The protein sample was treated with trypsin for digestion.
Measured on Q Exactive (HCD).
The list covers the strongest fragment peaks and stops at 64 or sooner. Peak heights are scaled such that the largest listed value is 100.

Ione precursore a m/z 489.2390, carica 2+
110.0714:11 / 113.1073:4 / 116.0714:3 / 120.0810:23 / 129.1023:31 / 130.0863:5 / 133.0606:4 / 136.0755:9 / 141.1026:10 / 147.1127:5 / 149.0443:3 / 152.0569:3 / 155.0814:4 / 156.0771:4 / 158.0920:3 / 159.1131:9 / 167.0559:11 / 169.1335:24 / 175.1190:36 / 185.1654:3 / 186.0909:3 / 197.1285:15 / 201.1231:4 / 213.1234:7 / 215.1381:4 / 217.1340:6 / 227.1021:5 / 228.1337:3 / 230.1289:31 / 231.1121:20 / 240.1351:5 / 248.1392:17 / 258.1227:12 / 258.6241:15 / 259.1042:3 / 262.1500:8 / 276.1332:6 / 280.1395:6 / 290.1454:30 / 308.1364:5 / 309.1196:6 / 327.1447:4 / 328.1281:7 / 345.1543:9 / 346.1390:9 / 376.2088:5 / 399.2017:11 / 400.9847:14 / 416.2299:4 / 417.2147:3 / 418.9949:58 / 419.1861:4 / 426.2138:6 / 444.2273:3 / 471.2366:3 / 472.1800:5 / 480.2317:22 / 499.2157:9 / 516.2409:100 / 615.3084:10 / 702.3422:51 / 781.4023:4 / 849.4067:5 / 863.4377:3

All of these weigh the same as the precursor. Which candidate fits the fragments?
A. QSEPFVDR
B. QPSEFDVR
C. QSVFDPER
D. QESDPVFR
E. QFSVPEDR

Chosen: E (QFSVPEDR). Matched b and y ions by option: 3 for A, 2 for B, 4 for C, 2 for D and 9 for E.

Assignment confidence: confident
Peak identities:
175.1190 → y1
290.1454 → y2
419.1861 → y3
516.2409 → y4
258.6241 → y4^2
615.3084 → y5
702.3422 → y6
849.4067 → y7
276.1332 → b2
158.0920 → y1-NH3
499.2157 → y4-NH3
258.1227 → b2-H2O
259.1042 → b2-NH3
345.1543 → b3-H2O
346.1390 → b3-NH3
444.2273 → b4-H2O
248.1392 → a2
480.2317 → precursor-H2O^2
169.1335 → internal VP-CO
197.1285 → internal VP
227.1021 → internal PE
120.0810 → immonium F